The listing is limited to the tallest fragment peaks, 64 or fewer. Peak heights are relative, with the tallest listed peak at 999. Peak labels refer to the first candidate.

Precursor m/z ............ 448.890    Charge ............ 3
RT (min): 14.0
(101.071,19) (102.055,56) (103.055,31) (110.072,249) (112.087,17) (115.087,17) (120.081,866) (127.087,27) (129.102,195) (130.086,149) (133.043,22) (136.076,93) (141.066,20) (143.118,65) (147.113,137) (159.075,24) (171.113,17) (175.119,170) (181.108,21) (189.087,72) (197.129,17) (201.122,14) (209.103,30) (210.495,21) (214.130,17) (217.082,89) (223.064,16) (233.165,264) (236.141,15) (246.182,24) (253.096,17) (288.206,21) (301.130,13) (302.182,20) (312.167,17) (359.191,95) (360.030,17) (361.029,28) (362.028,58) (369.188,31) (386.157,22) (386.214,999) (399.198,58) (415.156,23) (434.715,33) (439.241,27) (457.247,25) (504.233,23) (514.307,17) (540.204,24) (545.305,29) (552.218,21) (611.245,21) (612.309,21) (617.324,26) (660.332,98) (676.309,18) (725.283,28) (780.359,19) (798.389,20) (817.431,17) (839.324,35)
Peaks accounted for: 147.113 y1 | 246.182 y2 | 545.305 y5 | 660.332 y6 | 399.198 y7 2+ | 434.715 y8 2+ | 129.102 y1-H2O | 130.086 y1-NH3 | 780.359 y7-NH3 | 233.165 a2 | 181.108 internal AH-CO | 189.087 internal SE-CO | 201.122 internal IS | 209.103 internal AH | 217.082 internal SE | 253.096 internal HD | 415.156 internal DANN | 102.055 imm E | 110.072 imm H | 120.081 imm F
Candidate: FISEAHDANNVK
Certainty: firm, 99%
Alternative assignments: -
Modifications: none | Bonds covered: 6 of 11 | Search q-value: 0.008 | Observed mass: 1343.648 Da | Residues the ladder does not order: F1-E4, A8-N10

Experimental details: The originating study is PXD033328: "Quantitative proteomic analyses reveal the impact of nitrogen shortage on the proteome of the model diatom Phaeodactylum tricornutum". Source organism: Phaeodactylum tricornutum. Sample details: strain: Pt1 CCMP2561; material: cells; time: 7 days. Digestion enzyme: trypsin. The mass spectrometer used was Q Exactive HF, with HCD as the fragmentation method.